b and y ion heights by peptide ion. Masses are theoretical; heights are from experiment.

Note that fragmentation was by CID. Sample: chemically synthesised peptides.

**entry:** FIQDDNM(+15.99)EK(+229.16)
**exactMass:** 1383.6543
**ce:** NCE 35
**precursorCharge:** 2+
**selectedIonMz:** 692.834
Product m/z,height,label
261.160,5,b2
376.276,42,y1
383.702,2,y4++
389.218,13,b3
441.215,2,y5++
498.729,3,y6++
504.245,8,b4
505.318,32,y2
562.758,100,y7++
619.272,25,b5
652.354,47,y3
733.315,5,b6
766.397,23,y4
880.351,7,b7
881.424,17,y5
996.451,45,y6
1009.393,10,b8
1124.509,10,y7
END

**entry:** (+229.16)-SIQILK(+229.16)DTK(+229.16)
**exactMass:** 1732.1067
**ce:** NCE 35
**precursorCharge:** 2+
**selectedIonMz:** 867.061
Product m/z,height,label
317.202,9,b1
376.276,70,y1
430.286,9,b2
475.308,9,y4++
477.323,44,y2
531.850,5,y5++
558.345,6,b3
571.389,10,b6++
588.392,22,y6++
592.350,3,y3
628.903,20,b7++
671.429,6,b4
679.426,10,b8++
708.963,100,y8++
784.513,46,b5
949.608,8,y4
1062.692,8,y5
1141.771,5,b6
1175.776,10,y6
1256.798,71,b7
1303.835,8,y7
1357.846,14,b8
1416.919,10,y8
END

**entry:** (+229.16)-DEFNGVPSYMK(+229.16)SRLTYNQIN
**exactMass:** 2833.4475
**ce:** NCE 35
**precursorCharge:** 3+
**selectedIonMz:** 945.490
Product m/z,height,label
345.197,6,b1
474.240,5,b2
621.308,3,b3
733.420,1,y10++
735.351,5,b4
752.357,1,y6
792.373,12,b5
798.940,1,y11++
863.947,100,b11++
865.441,2,y7
880.472,2,y12++
891.441,20,b6
907.463,22,b12++
923.988,6,y13++
972.514,9,y14++
985.514,4,b13++
1022.048,1,y15++
1042.056,9,b14++
1050.559,6,y16++
1075.526,2,b8
1092.580,5,b15++
1107.581,2,y17++
1108.575,3,y9
1174.111,3,b16++
1181.115,3,y18++
1231.133,7,b17++
1238.589,1,b9
1245.636,5,y19++
1295.162,8,b18++
1351.704,1,b19++
END

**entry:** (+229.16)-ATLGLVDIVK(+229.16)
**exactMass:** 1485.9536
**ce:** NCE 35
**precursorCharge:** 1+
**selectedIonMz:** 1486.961
Product m/z,height,label
475.344,5,y2
515.339,5,b3
572.361,13,b4
588.428,28,y3
685.445,21,b5
703.455,15,y4
784.513,23,b6
802.524,8,y5
899.540,100,b7
915.608,3,y6
972.629,15,y7
1012.624,55,b8
1085.713,10,y8
1111.692,60,b9
1186.761,17,y9
END

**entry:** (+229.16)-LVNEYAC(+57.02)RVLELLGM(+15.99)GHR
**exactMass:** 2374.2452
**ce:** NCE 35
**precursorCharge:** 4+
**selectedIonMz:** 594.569
Product m/z,height,label
175.119,1,y1
258.621,1,y4++
287.132,5,y5++
312.178,3,y2
343.254,9,b1
369.199,8,y3
400.216,4,y7++
432.912,1,y11+++
442.323,2,b2
464.737,1,y8++
486.255,1,y12+++
509.934,7,y13+++
516.235,9,y4
521.279,2,y9++
556.366,5,b3
564.289,10,y14+++
570.813,4,y10++
573.256,80,y5
618.324,5,b8++
645.317,1,y16+++
648.864,2,y11++
667.858,15,b9++
685.408,15,b4
686.340,17,y6
724.400,19,b10++
728.879,9,y12++
734.385,5,b17+++
764.398,13,y13++
788.921,100,b11++
799.424,3,y7
845.929,99,y14++
848.472,2,b5
902.005,13,b13++
928.467,2,y8
930.516,6,b14++
1004.034,1,b15++
1032.545,2,b16++
END

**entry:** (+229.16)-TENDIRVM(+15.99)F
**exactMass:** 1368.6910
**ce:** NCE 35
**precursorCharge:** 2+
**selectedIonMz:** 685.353
Product m/z,height,label
331.218,8,b1
460.260,25,b2
479.761,17,b6++
574.303,25,b3
602.813,33,b8++
689.330,100,b4
END

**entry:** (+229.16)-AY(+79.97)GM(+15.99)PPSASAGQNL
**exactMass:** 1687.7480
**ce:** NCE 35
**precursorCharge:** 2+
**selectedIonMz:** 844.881
Product m/z,height,label
246.145,1,y2
301.207,6,b1
374.203,3,y3
431.225,6,y4
502.262,4,y5
544.237,6,b2
589.294,17,y6
601.258,5,b3
660.331,7,y7
747.363,7,y8
748.294,100,b4
941.469,56,y10
942.399,46,b6
1029.431,5,b7
1100.469,20,b8
1145.526,3,y12
1187.500,8,b9
1258.538,12,b10
1315.559,4,b11
1388.555,3,y13
1443.618,6,b12
END

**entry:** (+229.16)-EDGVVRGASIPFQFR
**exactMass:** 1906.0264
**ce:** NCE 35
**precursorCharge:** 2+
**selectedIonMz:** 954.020
Product m/z,height,label
474.240,7,b2
531.261,1,b3
630.330,2,b4
694.367,8,y5
717.404,100,y13++
729.398,3,b5
774.918,17,y14++
793.430,6,b13++
807.451,2,y6
866.965,4,b14++
885.499,3,b6
894.483,2,y7
965.520,1,y8
1022.542,11,y9
1100.590,1,b9
1178.643,2,y10
1213.674,5,b10
1277.711,1,y11
1433.801,3,y13
1585.854,1,b13
1732.922,2,b14
END

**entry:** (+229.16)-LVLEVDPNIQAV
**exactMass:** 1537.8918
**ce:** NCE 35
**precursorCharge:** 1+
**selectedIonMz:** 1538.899
Product m/z,height,label
442.323,2,b2
555.407,4,b3
641.362,2,y6
684.449,16,b4
783.518,16,b5
898.545,100,b6
995.597,1,b7
1109.640,10,b8
1222.724,23,b9
1350.783,20,b10
1421.820,22,b11
END

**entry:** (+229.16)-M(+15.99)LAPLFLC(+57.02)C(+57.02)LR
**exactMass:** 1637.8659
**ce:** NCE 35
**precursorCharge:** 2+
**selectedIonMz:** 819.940
Product m/z,height,label
288.203,1,y2
377.206,19,b1
448.234,4,y3
490.290,19,b2
491.254,6,y7++
561.327,39,b3
608.264,8,y4
721.348,9,y5
771.464,9,b5
868.417,10,y6
918.532,9,b6
981.501,3,y7
1031.616,7,b7
1078.554,100,y8
1149.591,30,y9
1191.647,3,b8
1262.675,25,y10
1351.677,1,b9
1464.761,3,b10
END

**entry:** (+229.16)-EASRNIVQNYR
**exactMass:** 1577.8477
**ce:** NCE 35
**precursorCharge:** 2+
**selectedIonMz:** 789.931
Product m/z,height,label
338.182,5,y2
359.213,13,b1
394.217,1,b5++
430.250,6,b2
450.759,2,b6++
452.225,6,y3
453.743,1,y7++
500.293,4,b7++
517.282,13,b3
531.794,6,y8++
564.322,11,b8++
575.310,5,y9++
580.284,7,y4
610.828,100,y10++
621.344,27,b9++
673.383,12,b4
679.352,9,y5
702.875,33,b10++
792.436,2,y6
900.510,5,b6
906.479,19,y7
999.578,11,b7
1127.637,8,b8
1220.649,5,y10
1241.680,7,b9
1404.743,20,b10
END